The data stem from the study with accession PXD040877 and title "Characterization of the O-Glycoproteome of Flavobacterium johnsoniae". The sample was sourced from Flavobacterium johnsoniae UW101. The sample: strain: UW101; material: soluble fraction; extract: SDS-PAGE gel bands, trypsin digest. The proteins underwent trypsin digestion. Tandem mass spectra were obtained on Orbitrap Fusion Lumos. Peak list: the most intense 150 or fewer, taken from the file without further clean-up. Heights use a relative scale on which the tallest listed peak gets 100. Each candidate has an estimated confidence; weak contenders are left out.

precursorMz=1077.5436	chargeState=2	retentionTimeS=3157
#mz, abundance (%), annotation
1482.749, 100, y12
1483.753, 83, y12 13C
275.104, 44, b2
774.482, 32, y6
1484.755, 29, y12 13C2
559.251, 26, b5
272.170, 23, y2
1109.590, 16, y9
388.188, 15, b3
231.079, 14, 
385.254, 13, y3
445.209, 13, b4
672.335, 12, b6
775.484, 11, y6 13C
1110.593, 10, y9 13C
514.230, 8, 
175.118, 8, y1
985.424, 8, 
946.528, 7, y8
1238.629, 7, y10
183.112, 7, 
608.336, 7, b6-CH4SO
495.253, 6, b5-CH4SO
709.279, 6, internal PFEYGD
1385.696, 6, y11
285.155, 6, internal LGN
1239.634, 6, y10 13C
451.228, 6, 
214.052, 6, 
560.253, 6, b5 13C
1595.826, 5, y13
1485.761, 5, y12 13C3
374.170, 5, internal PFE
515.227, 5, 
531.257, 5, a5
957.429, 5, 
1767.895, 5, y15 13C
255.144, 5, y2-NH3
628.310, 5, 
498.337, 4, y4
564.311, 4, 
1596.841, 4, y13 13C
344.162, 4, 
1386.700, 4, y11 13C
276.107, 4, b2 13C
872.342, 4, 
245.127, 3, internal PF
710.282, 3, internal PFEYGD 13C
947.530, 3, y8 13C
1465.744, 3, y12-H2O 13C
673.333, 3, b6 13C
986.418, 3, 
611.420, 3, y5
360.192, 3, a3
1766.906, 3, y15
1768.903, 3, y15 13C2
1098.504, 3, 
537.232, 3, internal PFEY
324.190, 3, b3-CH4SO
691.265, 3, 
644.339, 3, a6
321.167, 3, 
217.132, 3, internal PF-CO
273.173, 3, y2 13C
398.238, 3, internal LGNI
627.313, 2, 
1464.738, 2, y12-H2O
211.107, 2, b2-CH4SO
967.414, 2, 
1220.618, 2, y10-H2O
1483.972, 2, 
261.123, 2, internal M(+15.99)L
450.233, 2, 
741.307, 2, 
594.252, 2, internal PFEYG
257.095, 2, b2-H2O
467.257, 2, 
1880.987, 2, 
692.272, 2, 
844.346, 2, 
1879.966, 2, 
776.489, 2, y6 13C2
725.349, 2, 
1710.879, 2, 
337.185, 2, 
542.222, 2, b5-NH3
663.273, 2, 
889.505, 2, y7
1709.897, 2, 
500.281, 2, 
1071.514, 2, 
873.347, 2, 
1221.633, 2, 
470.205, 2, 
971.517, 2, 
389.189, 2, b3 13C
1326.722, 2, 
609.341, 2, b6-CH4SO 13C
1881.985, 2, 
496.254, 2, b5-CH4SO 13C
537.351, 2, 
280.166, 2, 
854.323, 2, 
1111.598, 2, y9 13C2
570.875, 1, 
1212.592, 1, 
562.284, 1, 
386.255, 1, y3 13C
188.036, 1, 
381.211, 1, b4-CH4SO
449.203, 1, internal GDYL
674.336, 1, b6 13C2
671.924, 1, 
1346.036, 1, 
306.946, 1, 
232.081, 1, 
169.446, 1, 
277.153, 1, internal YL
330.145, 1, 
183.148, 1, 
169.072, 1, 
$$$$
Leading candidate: (+26.02)-TM(+15.99)LGNIPFEYGDYLIIPR 90%
PTMs: an acetaldehyde adduct on the N-terminus and oxidation on M2
Calculated monoisotopic mass: 2153.0867 Da
Mass error: -6.5 ppm
Cleavages seen: 16 of 17
Protein's organism: Flavobacterium johnsoniae
Precursor neutral mass: 2153.073 Da
Residues the ladder does not order: T1-M2